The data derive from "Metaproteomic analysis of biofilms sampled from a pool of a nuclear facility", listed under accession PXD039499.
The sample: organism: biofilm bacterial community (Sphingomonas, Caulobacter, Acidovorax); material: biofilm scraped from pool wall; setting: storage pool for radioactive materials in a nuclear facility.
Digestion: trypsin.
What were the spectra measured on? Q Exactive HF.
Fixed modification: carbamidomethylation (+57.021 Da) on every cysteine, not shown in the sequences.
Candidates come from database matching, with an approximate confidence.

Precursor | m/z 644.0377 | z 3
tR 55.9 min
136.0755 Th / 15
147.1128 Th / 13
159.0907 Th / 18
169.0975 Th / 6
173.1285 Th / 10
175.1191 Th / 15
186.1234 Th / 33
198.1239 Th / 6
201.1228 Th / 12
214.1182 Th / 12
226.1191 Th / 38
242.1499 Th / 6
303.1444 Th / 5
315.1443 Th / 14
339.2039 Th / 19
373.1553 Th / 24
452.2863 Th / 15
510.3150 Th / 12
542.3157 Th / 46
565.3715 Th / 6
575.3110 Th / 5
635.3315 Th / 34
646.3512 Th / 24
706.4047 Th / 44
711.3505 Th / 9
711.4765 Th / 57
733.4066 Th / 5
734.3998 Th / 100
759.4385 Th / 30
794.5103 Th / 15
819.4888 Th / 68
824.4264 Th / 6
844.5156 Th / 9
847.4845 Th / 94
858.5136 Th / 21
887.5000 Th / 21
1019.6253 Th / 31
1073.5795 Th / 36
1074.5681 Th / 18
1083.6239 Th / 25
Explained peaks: [(147.1128, "y1 +K"), (711.4765, "y6"), (858.5136, "y7 +M(+15.99)"), (1083.6239, "y9 +PQ"), (542.3157, "y9++"), (635.3315, "b5"), (734.3998, "b6 +V"), (847.4845, "b7 +L"), (794.5103, "y7-CH4SO"), (1019.6253, "y9-CH4SO"), (510.3150, "y9-CH4SO++"), (303.1444, "b2-NH3"), (706.4047, "a6"), (819.4888, "a7"), (169.0975, "internal PA"), (198.1239, "internal PQ-CO"), (226.1191, "internal PQ"), (242.1499, "internal LQ"), (339.2039, "internal LPQ"), (373.1553, "internal PQM(+15.99)"), (452.2863, "internal PLQL"), (565.3715, "internal PLQLI"), (711.3505, "internal PQM(+15.99)PLQ"), (136.0755, "imm Y")]
Rank 1: YRFPAVLPQM(+15.99)PLQLIK (strong)
Mods: oxidation on M10
Calculated monoisotopic mass: 1929.0910 Da
Precursor error: +0.1 ppm
Explained intensity: 73%
Cleavages seen: 6 of 15
Precursor neutral mass: 1929.091 Da
Residues the ladder does not order: Y1-A5, P8-Q9, P11-I15